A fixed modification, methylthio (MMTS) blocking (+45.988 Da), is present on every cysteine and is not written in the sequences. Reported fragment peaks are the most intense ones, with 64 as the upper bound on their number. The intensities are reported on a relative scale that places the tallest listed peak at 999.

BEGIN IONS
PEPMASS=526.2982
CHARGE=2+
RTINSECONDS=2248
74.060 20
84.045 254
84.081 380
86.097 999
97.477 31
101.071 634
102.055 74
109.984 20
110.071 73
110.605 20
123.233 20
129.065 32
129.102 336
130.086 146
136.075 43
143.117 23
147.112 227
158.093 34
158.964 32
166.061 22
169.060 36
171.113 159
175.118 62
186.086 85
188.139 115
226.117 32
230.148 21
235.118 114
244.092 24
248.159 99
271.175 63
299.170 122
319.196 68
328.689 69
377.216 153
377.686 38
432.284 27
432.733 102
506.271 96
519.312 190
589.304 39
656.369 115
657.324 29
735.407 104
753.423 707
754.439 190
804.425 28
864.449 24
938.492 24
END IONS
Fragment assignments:
| m/z | ion |
|---|---|
| 86.097 | imm(L/I) |
| 753.423 | y7 |
| 101.071 | imm(Q) |
| 84.081 | imm(K-NH3) |
| 129.102 | y1-H2O |
| 84.045 | imm(Q-NH3) |
| 147.112 | y1 |
| 519.312 | y5 |
| 171.113 | b2 |
| 377.216 | y7 2+ |
| 130.086 | y1-NH3 |
| 299.170 | b3 |
| 656.369 | y6 |
| 235.118 | internal-PH |
| 735.407 | y7-H2O |
| 432.733 | y8-NH3 2+ |
| 248.159 | y2 |
| 506.271 | internal-PHSLA |
| 186.086 | internal-GQ |
| 110.071 | imm(H) |
| 328.689 | y6 2+ |
| 319.196 | y3 |
| 271.175 | a3 |
| 158.093 | internal-GQ-CO |
| 226.117 | internal-QP |
| 804.425 | b8 |
| 432.284 | y4 |
| 864.449 | y8-NH3 |
| 938.492 | y9 |
| 143.117 | a2 |
| 230.148 | y2-H2O |
| 74.060 | imm(T) |
ID: LGQPHSLATK - 99%
Modifications: none; Monoisotopic mass: 1050.5822 Da; Error: -0.3 ppm; Bonds covered: 9 of 9; Source protein: Small ribosomal subunit protein uS5 (RPS2, P25443); Location: 148-157; Organism: Saccharomyces cerevisiae; Termini: one end was not made by the enzyme

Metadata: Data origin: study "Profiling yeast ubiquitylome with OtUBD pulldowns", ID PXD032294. The material is from Saccharomyces cerevisiae. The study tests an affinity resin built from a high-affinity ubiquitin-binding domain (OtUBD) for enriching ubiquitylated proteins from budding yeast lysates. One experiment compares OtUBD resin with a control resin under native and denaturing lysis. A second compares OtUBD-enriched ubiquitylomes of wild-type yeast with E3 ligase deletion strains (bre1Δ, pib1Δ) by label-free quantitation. Recorded for this sample: material: whole cell lysate, affinity pulldown eluate; medium: YPD; time: mid-exponential phase. For digestion, trypsin was used. Which instrument? Q Exactive.